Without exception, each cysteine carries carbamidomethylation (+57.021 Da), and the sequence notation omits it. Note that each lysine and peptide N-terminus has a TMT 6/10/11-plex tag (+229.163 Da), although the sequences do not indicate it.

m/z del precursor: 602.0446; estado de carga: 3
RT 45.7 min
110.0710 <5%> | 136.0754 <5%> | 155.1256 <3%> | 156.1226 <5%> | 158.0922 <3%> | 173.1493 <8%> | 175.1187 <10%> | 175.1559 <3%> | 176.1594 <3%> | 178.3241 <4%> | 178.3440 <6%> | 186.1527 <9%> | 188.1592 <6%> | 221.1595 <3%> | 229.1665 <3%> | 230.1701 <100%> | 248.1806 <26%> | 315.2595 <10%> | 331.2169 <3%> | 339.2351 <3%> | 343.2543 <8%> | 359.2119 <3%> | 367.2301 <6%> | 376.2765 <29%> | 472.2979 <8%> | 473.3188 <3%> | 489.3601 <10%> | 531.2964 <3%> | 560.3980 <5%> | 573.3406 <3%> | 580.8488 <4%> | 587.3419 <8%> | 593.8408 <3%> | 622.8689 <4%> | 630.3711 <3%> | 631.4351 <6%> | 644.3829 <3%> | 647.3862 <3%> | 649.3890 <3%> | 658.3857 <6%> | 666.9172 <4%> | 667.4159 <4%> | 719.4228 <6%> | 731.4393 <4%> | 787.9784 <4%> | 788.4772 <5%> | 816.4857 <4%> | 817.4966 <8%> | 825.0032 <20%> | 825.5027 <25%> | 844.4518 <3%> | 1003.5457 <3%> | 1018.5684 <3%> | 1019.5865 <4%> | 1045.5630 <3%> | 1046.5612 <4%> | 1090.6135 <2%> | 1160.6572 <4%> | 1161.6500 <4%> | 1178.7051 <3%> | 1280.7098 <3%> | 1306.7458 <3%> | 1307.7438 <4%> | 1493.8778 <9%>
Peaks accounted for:
  376.2765 y1
  489.3601 y2
  560.3980 y3
  631.4351 y4
  817.4966 y6
  666.9172 y9++
  731.4393 y10++
  343.2543 b1
  472.2979 b2
  630.3711 b4
  622.8689 b8++
  658.3857 b9++
  315.2595 a1
  230.1701 intact tag
  667.4159 y9++ M+1
Suggested sequence: IEGTKGEAALK
Estimated confidence: high
Other possibilities: none
Modified residues: only the fixed ones | Calculated mass: 1803.1074 Da | Mass error: +2.5 ppm | Intensity explained: 44% | Protein: Titin (TTN, Q8WZ42) | Precursor neutral mass: 1803.112 Da | Order not fixed by the main ion series: G3-T4, G6-E7

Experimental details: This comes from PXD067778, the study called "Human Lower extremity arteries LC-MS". The biological material was derived from Homo sapiens. Conditions of this sample: material: lower extremity artery. Peptides were produced with trypsin as the protease. The instrument was TripleTOF 5600, and the fragmentation method was HCD.